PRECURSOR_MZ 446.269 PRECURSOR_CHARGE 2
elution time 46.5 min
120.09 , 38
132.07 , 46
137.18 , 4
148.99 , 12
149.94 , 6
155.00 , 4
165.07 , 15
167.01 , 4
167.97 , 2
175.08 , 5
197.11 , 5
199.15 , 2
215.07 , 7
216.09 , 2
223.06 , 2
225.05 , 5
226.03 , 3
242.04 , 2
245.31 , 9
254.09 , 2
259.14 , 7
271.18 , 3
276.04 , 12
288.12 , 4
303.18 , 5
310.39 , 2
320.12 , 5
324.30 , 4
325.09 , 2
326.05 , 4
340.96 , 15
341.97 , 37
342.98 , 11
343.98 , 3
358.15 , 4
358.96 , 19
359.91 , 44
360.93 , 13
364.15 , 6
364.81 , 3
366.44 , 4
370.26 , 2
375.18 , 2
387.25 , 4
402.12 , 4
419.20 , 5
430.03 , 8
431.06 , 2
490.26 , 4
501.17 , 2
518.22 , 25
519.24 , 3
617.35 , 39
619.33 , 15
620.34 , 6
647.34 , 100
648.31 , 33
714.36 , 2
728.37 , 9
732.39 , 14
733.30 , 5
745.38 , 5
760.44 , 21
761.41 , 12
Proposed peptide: YRVVEIL (prob. 0.99)
Modifications: none; Chemical formula: C42H70N10O11; Intensity explained: 44%; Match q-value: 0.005; Specificity: one end was not made by the enzyme; Residues whose order the peaks leave open: none
Explained peaks:
647.34: b5
132.07: y1
648.31: b5 13C
518.22: b4
760.44: b6
619.33: a5
732.39: a6
761.41: b6 13C
245.31: y2
728.37: y6
320.12: b2
419.20: b3
303.18: b2-NH3
490.26: a4
402.12: b3-NH3
519.24: b4 13C
501.17: b4-NH3

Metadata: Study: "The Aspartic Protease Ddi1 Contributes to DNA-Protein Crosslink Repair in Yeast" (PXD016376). The sample originates from Saccharomyces cerevisiae. Chromatin pellets in 8 M urea, reduced/alkylated, Benzonase plus LysC then trypsin digestion, C18 desalting; 50 cm C18 nano-LC (nLC1000) on Orbitrap Fusion, HCD/EThcD fragmentation, ion-trap MS/MS, SILAC quantification. Sample details: material: chromatin fraction. The proteins were cleaved with trypsin. Acquisition details: instrument Orbitrap Fusion, fragmentation HCD. Fragment m/z values are accurate only to about 0.5.